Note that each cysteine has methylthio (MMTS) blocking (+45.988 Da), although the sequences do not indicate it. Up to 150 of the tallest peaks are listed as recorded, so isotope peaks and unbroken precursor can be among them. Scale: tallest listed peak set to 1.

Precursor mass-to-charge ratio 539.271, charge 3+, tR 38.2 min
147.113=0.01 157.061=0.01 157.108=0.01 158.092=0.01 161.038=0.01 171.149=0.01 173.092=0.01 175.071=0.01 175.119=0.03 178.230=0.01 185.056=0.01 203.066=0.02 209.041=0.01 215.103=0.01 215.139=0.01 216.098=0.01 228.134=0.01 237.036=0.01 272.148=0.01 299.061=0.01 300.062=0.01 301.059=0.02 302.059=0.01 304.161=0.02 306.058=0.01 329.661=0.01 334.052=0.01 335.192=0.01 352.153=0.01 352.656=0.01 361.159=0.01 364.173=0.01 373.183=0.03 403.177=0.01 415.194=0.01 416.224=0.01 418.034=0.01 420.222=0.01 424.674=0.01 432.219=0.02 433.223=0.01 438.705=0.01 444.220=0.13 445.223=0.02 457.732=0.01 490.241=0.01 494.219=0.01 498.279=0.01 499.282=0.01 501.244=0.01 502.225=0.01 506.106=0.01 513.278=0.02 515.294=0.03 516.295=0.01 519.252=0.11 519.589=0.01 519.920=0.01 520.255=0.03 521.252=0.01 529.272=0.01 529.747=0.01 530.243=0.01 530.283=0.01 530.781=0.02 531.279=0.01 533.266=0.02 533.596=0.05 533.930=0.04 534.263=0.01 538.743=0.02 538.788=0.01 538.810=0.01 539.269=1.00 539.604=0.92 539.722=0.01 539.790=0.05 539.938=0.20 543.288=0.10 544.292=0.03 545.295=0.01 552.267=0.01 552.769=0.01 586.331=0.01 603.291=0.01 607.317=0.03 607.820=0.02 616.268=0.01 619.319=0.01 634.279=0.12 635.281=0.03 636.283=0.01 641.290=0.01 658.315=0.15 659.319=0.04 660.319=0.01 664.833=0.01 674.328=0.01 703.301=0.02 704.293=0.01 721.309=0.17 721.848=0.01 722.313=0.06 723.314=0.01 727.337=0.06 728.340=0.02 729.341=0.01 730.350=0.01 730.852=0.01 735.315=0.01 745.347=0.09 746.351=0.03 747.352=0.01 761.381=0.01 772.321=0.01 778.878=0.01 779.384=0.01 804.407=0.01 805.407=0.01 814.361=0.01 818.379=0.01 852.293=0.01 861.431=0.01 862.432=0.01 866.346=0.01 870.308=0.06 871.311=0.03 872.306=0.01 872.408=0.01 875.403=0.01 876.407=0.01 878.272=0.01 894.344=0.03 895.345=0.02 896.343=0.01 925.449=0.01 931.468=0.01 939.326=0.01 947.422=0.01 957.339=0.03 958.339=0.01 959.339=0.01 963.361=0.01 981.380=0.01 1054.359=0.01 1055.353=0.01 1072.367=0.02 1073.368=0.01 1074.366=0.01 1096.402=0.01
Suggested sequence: RMDSIAGSERPGPSR
Chance of being right: 90%
Lower-ranked matches: n/a
Molecular formula: C64H110N24O23S
Calculated monoisotopic mass: 1614.7896 Da
Bond coverage: 10 of 14
Protein match: 17S U2 SnRNP complex component HTATSF1 (Htatsf1, Q8BGC0)
Protein positions: 385-399
Species: Mus musculus
Measured neutral mass: 1614.791 Da
Annotated peaks: 539.27 parent 3+; 539.60 parent 3+ iso1; 539.94 parent 3+ iso2; 533.60 parent-NH3 3+; 533.93 parent-NH3 3+ iso1; 175.12 y1; 607.32 y12 2+; 513.28 y5; 533.27 parent-H2O 3+; 607.82 y12 2+ iso1; 730.35 y14 2+; 403.18 b3; 552.27 b10 2+; 335.19 y6 2+; 730.85 y14 2+ iso1; 603.29 b5; 534.26 parent-NH3 3+ iso2; 416.22 y4; 664.83 y13 2+; 818.38 b8; 947.42 b9; 674.33 b6; 157.11 y1-H2O; 552.77 b10 2+ iso1; 925.45 y9-NH3; 158.09 y1-NH3
Likely interfering peptide: RSEAVDSCSDSQER (3+), giving 304.16 y2; 373.18 b3; 432.22 y3; 444.22 b4; 519.25 y4; 543.29 b5; 634.28 y5; 658.32 b6; 721.31 y6; 745.35 b7; 870.31 y7; 894.34 b8; 957.34 y8; 981.38 b9; 1072.37 y9; 1096.40 b10

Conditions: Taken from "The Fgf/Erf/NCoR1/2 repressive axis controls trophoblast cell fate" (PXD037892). The sample originates from Mus musculus. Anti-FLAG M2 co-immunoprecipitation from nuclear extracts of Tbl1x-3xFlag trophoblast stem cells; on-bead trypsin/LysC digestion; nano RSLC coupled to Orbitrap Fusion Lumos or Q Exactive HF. Experimental condition: strain: TSGFP trophoblast stem cell line; material: trophoblast stem cells; genotype: Tbl1x-3xFlag overexpression; treatment: PD0325901; dose: 3 µM; extract: anti-FLAG co-immunoprecipitation of nuclear extract, on-bead digest; method: Orbitrap Fusion Lumos. Cleaved with trypsin. Which fragmentation method? HCD.